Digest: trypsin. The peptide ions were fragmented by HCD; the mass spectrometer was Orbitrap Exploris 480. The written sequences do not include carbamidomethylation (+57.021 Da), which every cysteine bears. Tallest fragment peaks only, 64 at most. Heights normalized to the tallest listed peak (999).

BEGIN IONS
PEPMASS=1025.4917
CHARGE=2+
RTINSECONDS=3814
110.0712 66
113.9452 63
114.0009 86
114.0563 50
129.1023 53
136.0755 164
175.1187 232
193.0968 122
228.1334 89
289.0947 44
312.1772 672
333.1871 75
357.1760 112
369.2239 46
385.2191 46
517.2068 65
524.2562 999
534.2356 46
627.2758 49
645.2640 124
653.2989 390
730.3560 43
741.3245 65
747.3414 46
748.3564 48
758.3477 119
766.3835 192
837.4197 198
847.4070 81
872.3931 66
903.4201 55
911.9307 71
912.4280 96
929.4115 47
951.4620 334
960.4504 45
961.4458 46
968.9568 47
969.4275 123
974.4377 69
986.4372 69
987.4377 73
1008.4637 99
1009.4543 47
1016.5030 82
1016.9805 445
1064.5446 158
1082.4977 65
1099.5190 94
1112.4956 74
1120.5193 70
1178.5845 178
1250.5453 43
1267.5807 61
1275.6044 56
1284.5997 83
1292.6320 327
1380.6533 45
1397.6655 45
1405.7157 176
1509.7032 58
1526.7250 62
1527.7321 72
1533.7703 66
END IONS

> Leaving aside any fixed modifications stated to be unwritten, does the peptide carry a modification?
No, none to report.

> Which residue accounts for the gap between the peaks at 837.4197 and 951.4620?
The match is asparagine (N): gap 114.0423, residue mass 114.0429.

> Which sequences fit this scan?
1) LNECQLNNLNALEPDHR 99%

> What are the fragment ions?
| m/z | ion |
|---|---|
| 175.1187 | y1 +R |
| 312.1772 | y2 +H |
| 524.2562 | y4 +PD |
| 653.2989 | y5 +E |
| 766.3835 | y6 +L |
| 837.4197 | y7 +A |
| 951.4620 | y8 +N |
| 1064.5446 | y9 +L |
| 1178.5845 | y10 +N |
| 1292.6320 | y11 +N |
| 1405.7157 | y12 +L |
| 1533.7703 | y13 +Q |
| 847.4070 | y14(2+) +C |
| 911.9307 | y15(2+) +E |
| 968.9568 | y16(2+) +N |
| 228.1334 | b2 +LN |
| 357.1760 | b3 +E |
| 517.2068 | b4 +C |
| 645.2640 | b5 +Q |
| 758.3477 | b6 +L |
| 872.3931 | b7 +N |
| 986.4372 | b8 +N |
| 1099.5190 | b9 +L |
| 1284.5997 | b11 +NA |
| 1526.7250 | b13 +LE |
| 1275.6044 | y11-NH3 |
| 903.4201 | y15-NH3(2+) |
| 741.3245 | b6-NH3 |
| 1082.4977 | b9-NH3 |
| 1267.5807 | b11-NH3 |
| 1380.6533 | b12-NH3 |
| 1509.7032 | b13-NH3 |
| 730.3560 | a6 |
| 1016.9805 | parent-NH3(2+) |
| 289.0947 | internal CQ |
| 110.0712 | immonium H |
| 912.4280 | y15(2+) 13C |
| 987.4377 | b8 13C |
| 1527.7321 | b13 13C |

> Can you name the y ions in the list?
y1, y2, y4, y5, y6, y7, y8, y9, y10, y11, y12, y13, y14, y15 and y16.

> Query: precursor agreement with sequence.
-0.5 ppm, based on a calculated m/z of 1025.4922.

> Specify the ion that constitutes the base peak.
The ion at m/z 524.2562 is y4, corresponding to the last 4 residues (PDHR), charge 1+.